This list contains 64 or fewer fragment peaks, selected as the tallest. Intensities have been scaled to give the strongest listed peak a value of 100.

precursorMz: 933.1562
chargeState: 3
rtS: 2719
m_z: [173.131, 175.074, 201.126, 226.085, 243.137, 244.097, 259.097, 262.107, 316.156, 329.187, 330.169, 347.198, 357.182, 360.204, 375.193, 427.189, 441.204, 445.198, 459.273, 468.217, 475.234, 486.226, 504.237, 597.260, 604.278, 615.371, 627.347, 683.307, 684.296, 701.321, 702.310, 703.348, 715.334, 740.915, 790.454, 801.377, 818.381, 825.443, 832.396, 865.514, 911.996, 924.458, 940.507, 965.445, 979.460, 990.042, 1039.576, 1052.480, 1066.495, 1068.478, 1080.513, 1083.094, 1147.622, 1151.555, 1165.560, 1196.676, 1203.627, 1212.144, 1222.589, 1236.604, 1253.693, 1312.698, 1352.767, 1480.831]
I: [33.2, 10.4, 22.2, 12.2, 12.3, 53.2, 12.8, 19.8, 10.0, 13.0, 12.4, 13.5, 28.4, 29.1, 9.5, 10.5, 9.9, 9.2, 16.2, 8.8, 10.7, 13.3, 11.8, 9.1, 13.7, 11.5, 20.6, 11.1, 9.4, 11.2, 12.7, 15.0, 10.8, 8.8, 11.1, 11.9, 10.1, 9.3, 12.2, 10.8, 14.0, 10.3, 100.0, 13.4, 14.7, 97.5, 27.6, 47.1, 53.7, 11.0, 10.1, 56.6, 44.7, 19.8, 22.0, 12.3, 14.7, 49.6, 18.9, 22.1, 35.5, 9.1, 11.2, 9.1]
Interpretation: SSSIEESVVGNEVQVGPYAHLRPQSK 0.99
Molecular formula: C120H193N35O42
Intensity explained: 64%
From protein: Bifunctional protein GlmU (glmU, A0A1D2LGS4)
Position in protein: 312-337
Peak assignments: 173.131 int(SI-CO); 175.074 b2; 201.126 int(SI); 243.137 int(IE); 244.097 b3-H2O; 259.097 int(EE); 262.107 b3; 316.156 int(ESV); 330.169 int(SIE); 347.198 a4; 357.182 b4-H2O; 375.193 b4; 445.198 int(EESV); 486.226 b5-H2O; 504.237 b5; 615.371 y5; 627.347 y11 2+; 702.310 b7-H2O; 740.915 y13 2+; 790.454 y14 2+; 801.377 b8-H2O; 865.514 y7; 911.996 y16 2+; 940.507 y17 2+; 990.042 y18 2+; 1039.576 y19 2+; 1083.094 y20 2+; 1147.622 y21 2+; 1196.676 y10; 1203.627 y22-NH3 2+; 1212.144 y22 2+; 1253.693 y11; 1352.767 y12; 1480.831 y13

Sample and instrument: Recorded for this sample: material: bacterial cells; medium: meat simulation medium; time: exponential growth phase. The sample was digested using trypsin. Precursors were fragmented using HCD; instrument: Q Exactive HF-X.